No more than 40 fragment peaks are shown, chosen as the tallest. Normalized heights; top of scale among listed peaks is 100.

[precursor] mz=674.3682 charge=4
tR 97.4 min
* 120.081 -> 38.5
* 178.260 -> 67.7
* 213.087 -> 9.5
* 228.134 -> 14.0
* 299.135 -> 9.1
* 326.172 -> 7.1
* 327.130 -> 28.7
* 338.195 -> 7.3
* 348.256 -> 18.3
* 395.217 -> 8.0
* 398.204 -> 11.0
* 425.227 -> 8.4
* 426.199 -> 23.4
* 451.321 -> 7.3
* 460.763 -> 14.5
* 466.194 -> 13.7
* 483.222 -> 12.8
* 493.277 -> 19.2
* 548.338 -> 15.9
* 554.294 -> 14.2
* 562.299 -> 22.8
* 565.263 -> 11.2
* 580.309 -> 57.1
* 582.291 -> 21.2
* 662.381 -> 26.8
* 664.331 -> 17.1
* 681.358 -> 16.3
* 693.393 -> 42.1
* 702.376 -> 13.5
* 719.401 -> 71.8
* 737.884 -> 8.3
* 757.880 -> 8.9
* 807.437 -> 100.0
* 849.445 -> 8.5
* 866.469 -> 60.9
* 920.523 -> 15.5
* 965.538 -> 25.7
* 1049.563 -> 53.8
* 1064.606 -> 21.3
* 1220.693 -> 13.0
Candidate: [+304.2071]-GMSLNLEPDNVGVVVFGND[-18.0106]K[+304.2071]
Posterior probability: 0.90
Next best: none in contention
Mods: a TMTpro tag on the N-terminus, dehydration on D19 and a TMTpro tag on K20
Elemental formula: C107[13C]14H194N26[15N]4O36S
Monoisotopic mass: 2693.4344 Da
Precursor mass error: +3.5 ppm
Intensity explained: 76%
Protein match: ATP synthase F(1) complex subunit alpha, mitochondrial (Atp5f1a, Q03265)
Taxon: Mus musculus
Observed mass: 2693.444 Da
Stretches of unproven order: G1-M2, P8-V11, G12-V13
Identified fragments:
807.437 b5+
719.401 y4+
866.469 y5+
580.309 b3+
1049.563 b7+
693.393 b4+
120.081 imm F
327.130 PDN internal
662.381 y3+
965.538 y6+
426.199 PDNV internal
562.299 b3-H2O+
1064.606 y7+
582.291 PDNVGV internal
493.277 b2+
548.338 y2+
920.523 b6+
228.134 LN internal
702.376 y4-NH3+
1220.693 y9+
483.222 PDNVG internal
213.087 PD internal
849.445 y5-NH3+
425.227 y5-NH3++
451.321 y1+

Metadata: The sample comes from Mus musculus. Sample conditions: material: heart. The protease used was trypsin. Run on Orbitrap Fusion Lumos, fragmented with HCD.